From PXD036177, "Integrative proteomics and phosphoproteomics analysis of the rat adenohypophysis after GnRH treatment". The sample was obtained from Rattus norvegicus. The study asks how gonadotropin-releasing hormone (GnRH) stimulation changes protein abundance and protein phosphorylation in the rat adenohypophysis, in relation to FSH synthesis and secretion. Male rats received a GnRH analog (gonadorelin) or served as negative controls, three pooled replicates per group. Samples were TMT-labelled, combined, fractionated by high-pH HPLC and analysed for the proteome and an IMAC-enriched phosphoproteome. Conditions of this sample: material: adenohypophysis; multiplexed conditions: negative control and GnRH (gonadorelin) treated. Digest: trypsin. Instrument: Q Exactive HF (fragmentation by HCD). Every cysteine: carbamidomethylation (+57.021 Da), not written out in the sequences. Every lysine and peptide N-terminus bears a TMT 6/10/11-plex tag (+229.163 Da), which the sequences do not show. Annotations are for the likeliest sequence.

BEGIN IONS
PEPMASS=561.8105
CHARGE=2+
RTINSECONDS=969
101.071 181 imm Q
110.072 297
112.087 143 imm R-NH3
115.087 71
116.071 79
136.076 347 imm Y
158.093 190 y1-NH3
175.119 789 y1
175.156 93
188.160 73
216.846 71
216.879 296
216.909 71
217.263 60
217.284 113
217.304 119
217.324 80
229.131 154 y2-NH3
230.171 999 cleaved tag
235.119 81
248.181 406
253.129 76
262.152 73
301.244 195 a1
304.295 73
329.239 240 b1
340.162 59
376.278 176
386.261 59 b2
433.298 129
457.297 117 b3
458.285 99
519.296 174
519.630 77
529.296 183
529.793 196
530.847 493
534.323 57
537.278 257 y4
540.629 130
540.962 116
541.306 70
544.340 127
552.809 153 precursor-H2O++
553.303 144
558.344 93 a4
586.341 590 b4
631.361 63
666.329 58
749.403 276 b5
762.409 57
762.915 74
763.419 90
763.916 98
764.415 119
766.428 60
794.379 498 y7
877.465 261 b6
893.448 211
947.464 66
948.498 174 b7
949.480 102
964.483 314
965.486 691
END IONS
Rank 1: VGAEYQAR - 0.99
Formula: C46[13C]4H80N13[15N]O15
Theoretical neutral mass: 1121.6032 Da
Precursor mass error: +2.9 ppm
Matched intensity: 47%
From protein: Rcor3 protein (Rcor3, B5DFE7)
Protein positions: 59-66
Protein's organism: Rattus norvegicus
Order taken from the database: none